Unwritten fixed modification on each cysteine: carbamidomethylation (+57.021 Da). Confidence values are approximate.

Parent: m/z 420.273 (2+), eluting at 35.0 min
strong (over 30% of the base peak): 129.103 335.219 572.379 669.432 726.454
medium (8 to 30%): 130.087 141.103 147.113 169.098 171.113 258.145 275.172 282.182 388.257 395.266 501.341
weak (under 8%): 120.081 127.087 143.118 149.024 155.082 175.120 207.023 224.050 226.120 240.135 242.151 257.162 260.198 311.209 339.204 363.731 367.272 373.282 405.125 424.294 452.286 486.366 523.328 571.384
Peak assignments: {"147.113": "y1 +K", "275.172": "y2 +Q", "388.257": "y3 +L", "501.341": "y4 +L", "572.379": "y5 +A", "669.432": "y6 +P", "335.219": "y6^2", "726.454": "y7 +G", "363.731": "y7^2", "171.113": "b2 +LG", "339.204": "b4 +PA", "452.286": "b5 +L", "129.103": "y1-18", "130.087": "y1-17", "257.162": "y2-18", "258.145": "y2-17", "143.118": "a2", "311.209": "a4", "424.294": "a5", "127.087": "internal GP-28", "141.103": "internal PA-28", "155.082": "internal GP", "169.098": "internal PA", "226.120": "internal GPA", "242.151": "internal LQ", "282.182": "internal PAL", "395.266": "internal PALL", "523.328": "internal PALLQ"}
Candidate: LGPALLQK [0.99]
Formula: C39H70N10O10 | Taxon: Homo sapiens | Measured neutral mass: 838.531 Da | Stretches of unproven order: none

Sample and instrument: The sample was taken from Homo sapiens. MS2 fragmentation method: HCD.